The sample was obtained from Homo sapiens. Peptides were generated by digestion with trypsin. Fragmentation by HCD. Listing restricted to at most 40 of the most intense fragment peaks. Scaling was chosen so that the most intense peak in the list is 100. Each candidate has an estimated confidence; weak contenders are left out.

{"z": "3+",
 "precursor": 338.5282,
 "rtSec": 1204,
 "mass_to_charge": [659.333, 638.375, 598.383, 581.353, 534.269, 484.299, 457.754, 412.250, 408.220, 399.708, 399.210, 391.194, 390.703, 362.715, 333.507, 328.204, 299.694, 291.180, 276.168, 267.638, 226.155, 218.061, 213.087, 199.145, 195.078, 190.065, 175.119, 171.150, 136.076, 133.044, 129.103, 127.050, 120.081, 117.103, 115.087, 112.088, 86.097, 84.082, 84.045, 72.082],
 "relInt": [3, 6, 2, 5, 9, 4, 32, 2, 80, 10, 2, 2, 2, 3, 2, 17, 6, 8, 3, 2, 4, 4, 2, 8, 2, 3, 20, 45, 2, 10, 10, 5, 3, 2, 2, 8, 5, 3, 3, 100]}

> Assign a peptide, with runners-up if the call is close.
- VVC[+57.0215]GPGLRR	confident, 99%

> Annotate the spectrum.
175.119 → y1
598.383 → y5
299.694 → y5++
328.204 → y6++
408.220 → y7++
457.754 → y8++
199.145 → b2
484.299 → y4-NH3
581.353 → y5-NH3
291.180 → y5-NH3++
638.375 → y6-NH3
399.708 → y7-NH3++
171.150 → a2
190.065 → int(C[+57.0215]G-CO)
218.061 → int(C[+57.0215]G)
72.082 → V immonium
86.097 → L/I immonium
112.088 → R-NH3 immonium
133.044 → C(cam) immonium